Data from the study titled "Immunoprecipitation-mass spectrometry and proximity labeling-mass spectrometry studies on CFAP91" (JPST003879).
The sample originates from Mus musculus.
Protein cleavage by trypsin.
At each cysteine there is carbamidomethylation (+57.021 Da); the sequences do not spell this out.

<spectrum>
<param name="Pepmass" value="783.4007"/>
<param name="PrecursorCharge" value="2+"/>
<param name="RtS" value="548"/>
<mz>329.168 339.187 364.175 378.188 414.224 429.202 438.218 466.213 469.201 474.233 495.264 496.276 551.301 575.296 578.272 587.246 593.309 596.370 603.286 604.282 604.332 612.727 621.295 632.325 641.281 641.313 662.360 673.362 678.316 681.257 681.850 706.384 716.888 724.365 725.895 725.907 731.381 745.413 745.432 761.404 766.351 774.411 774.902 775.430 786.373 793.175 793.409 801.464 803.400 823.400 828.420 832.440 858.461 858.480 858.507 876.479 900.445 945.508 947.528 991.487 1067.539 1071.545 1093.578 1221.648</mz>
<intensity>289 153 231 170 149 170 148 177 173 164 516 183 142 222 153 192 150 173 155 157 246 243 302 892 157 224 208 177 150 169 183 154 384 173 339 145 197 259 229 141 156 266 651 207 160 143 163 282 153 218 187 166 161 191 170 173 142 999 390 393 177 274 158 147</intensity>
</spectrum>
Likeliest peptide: unassigned
Neutral mass: 1564.787 Da